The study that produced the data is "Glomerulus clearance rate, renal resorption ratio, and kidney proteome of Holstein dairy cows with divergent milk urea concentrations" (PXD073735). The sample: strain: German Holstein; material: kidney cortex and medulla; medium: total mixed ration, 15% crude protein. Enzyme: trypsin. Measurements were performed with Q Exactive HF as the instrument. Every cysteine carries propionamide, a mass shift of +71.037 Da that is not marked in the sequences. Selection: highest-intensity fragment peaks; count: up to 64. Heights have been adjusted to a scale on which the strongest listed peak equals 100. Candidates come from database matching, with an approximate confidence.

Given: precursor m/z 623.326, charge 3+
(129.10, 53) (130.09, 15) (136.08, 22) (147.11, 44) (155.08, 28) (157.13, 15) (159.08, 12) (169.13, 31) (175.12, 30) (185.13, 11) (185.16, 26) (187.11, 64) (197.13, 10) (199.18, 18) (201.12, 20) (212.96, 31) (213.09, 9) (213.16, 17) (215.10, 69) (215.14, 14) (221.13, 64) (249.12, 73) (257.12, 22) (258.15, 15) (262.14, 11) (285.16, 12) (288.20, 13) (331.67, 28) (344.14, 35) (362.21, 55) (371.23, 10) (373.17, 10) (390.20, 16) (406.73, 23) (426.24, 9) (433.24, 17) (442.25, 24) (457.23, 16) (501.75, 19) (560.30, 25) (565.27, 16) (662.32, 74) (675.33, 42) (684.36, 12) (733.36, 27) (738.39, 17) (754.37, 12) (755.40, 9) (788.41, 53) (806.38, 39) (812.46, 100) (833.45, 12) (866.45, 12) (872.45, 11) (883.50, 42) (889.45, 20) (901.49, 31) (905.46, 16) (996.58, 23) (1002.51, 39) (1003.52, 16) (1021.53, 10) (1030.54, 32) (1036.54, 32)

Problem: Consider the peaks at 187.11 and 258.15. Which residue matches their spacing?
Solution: The separation is 71.04, consistent with alanine (A) at residue mass 71.04.

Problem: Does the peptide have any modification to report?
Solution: The answer is no.

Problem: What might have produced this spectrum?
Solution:
- VSAHITEQLGVAPGGEFR [very high]

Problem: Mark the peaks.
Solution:
mz,ion
175.12,y1
187.11,b2
258.15,b3
331.67,y6^2
565.27,y5
662.32,y6
733.36,y7
738.39,b7
866.45,b8
889.45,y9
1036.54,b10

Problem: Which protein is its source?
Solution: TraB domain-containing protein (TRABD, Q58DF3), residues 155 to 172.

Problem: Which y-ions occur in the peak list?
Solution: y1, y5, y6, y7 and y9.

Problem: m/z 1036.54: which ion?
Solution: The ion at m/z 1036.54 is b10, corresponding to the first 10 residues (VSAHITEQLG), charge 1+.

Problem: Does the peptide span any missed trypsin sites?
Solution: No site was missed.